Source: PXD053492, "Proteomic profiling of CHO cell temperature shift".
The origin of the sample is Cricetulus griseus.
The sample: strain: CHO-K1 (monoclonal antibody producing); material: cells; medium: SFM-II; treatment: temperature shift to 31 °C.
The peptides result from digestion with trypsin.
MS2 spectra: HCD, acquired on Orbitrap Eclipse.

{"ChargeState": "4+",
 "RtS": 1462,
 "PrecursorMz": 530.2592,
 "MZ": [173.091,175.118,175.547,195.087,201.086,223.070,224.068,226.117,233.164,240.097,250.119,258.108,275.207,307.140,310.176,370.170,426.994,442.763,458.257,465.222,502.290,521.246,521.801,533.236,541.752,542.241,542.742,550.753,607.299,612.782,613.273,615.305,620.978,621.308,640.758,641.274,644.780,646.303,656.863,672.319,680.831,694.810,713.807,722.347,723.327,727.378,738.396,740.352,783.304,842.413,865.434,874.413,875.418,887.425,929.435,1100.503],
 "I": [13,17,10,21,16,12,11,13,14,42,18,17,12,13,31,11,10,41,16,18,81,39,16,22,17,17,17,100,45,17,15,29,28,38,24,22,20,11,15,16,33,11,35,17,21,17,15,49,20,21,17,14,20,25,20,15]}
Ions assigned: 275.207 [y2], 727.378 [y6], 842.413 [y7], 929.435 [y8], 465.222 [y8^2], 1100.503 [y10], 550.753 [y10^2], 607.299 [y11^2], 680.831 [y12^2], 620.978 [y17^3], 258.108 [b2], 541.752 [y10-H2O^2], 542.241 [y10-NH3^2], 672.319 [y12-NH3^2], 240.097 [b2-H2O], 740.352 [b7-H2O], 887.425 [b8-H2O], 542.742 [y10-NH3^2 13C], 621.308 [y17^3 13C]
Possible peptides:
  EQGTDKVFLGNSDNNSHKK 0.90
Molecular formula: C88H140N28O33
Calculated monoisotopic mass: 2117.0138 Da
Precursor error: -2.9 ppm
Share of listed intensity explained: 42%
Neutral mass: 2117.008 Da
Stretches of unproven order: E1-Q2, G3-V7, G10-N11, N14-H17